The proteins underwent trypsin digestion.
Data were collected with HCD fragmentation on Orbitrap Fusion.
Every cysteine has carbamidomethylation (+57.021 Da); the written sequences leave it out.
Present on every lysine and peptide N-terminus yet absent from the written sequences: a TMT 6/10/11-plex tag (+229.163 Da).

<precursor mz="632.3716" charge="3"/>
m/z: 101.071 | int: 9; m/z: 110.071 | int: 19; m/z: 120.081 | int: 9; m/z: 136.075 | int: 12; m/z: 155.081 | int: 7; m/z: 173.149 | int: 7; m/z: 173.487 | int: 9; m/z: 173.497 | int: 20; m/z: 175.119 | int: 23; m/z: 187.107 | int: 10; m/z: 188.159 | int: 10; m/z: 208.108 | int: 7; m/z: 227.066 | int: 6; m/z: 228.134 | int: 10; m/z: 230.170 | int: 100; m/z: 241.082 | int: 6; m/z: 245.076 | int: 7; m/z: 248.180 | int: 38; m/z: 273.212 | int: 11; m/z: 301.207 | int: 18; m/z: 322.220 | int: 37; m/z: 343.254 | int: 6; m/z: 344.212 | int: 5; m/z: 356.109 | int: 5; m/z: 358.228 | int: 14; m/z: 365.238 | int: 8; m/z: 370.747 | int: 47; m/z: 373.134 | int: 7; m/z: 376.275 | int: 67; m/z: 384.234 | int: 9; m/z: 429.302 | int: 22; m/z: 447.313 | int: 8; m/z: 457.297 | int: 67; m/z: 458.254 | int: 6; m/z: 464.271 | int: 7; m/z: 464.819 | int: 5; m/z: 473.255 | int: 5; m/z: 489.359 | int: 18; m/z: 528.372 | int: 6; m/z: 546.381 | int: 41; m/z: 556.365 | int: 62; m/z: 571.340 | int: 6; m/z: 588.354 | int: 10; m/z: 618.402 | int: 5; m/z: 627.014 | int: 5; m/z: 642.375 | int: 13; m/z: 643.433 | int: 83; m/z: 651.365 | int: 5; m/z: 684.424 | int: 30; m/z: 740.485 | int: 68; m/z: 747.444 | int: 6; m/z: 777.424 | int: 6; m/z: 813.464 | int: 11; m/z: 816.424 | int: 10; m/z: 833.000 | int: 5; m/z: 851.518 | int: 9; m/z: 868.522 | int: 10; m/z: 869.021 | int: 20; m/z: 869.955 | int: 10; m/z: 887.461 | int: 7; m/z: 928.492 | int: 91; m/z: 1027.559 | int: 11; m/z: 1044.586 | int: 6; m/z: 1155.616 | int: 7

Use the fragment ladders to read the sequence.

Precursor at m/z 632.3716 and 3+, hence neutral mass 1894.093 Da.

Take water plus a proton (19.018) as the start and read the y series from the C-terminus:
y1 376.275: +357.257 = K(+229.16)
y2 489.359: +113.084 = L/I
y3 546.381: +57.022 = G
y4 643.433: +97.052 = P
y5 740.485: +97.052 = P
Whole peptide (MH+) minus the last y ion: 1154.62 = residues left unassigned

Here is the b series, read from the N-terminus and starting from a proton (1.007):
b1 301.207: +300.200 = A with the terminal +229.16
b2 358.228: +57.021 = G
b3 457.297: +99.069 = V
b4 556.365: +99.068 = V
b5 684.424: +128.059 = Q
b6 813.464: +129.040 = E
b7 928.492: +115.028 = D
b8 1027.559: +99.067 = V
b9 1155.616: +128.057 = Q

Record: peptide AGVVQEDVQPPGLK, matched; mass 1894.093 Da, calculated. The masses do not tell L from I, so that choice is not read from the ladders.

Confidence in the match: 99%
Assigned peaks:
ion	m/z
immonium Q	101.071
PG internal	155.081
ED-H2O internal	227.066
VQ internal	228.134
cleaved tag	230.170
ED internal	245.076
a1	273.212
b1	301.207
y4++	322.220
b2	358.228
y5++	370.747
QED internal	373.134
y1	376.275
a3	429.302
b3	457.297
y2	489.359
y3-H2O	528.372
y3	546.381
b4	556.365
y4	643.433
b5	684.424
y5	740.485
b6	813.464
y6-NH3	851.518
b7	928.492
b8	1027.559
b9	1155.616